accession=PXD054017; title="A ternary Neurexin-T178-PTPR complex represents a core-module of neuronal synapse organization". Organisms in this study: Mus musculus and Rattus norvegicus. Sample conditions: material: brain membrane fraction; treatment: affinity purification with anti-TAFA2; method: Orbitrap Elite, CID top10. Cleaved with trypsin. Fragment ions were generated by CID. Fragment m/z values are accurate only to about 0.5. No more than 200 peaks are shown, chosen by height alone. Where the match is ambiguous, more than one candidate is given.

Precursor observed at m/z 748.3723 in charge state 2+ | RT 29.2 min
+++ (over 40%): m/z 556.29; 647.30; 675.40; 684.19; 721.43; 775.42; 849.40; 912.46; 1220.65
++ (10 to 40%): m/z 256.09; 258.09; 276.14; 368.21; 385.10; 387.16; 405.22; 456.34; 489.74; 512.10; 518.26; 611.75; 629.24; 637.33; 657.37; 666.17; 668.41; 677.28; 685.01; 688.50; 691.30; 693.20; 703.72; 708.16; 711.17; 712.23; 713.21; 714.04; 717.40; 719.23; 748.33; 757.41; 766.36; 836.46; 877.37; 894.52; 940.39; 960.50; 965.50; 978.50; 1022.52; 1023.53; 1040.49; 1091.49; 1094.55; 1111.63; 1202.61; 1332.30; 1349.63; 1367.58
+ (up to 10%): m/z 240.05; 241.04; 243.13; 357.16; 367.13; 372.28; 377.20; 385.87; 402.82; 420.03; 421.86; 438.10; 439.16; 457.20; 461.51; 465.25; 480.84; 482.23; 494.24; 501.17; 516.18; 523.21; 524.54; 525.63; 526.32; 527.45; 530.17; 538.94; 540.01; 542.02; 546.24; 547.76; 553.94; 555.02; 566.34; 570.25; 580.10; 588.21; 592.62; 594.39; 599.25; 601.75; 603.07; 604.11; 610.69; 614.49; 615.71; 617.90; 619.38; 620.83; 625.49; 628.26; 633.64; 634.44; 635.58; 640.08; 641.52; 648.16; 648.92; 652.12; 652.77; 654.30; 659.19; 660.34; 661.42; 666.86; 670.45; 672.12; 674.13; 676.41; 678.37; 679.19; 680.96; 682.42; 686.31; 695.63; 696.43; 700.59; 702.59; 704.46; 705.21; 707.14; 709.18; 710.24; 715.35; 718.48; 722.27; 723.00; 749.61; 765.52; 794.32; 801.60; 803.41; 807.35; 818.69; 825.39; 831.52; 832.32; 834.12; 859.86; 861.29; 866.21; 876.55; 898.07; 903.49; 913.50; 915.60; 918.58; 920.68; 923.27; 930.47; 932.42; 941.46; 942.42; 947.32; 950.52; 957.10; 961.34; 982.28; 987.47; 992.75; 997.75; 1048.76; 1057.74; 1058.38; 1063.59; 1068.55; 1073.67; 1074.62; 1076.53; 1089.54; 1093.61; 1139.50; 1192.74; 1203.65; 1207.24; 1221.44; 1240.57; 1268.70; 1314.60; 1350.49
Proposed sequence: [Formyl]-NLEAQHKELEEK (fairly high)
Molecular formula: C63H102N18O24
Theoretical neutral mass: 1494.7314 Da
Mass error: -0.9 ppm
Cleavages seen: 10 of 11
Precursor neutral mass: 1494.730 Da
Residues whose order the peaks leave open: N1-L2
Ion assignments:
912.46: y7+
1220.65: b10+
721.43: b6+
647.30: y5+
775.42: y6+
556.29: y9++ or a5+
675.40: b11++
849.40: b7+
1111.63: y9+
385.10: b3+
960.50: b8-H2O+
1091.49: b9+
456.34: b4+
1349.63: b11+
518.26: y4+
387.16: y3-H2O+
978.50: b8+
1023.53: y8-NH3+
1040.49: y8+
276.14: y2+
368.21: b3-NH3+
1022.52: y8-H2O+
256.09: b2+
1094.55: y9-NH3+
405.22: y3+
1202.61: b10-H2O+
757.41: y6-H2O+
1203.65: b10-H2O+ iso1
620.83: y10++
367.13: b3-H2O+
722.27: b6+ iso1
1240.57: y10+
438.10: b4-H2O+
913.50: y7+ iso1
566.34: b5-H2O+
1093.61: y9-H2O+
357.16: a3+
648.16: y5+ iso1
1350.49: b11+ iso1
457.20: b4+ iso1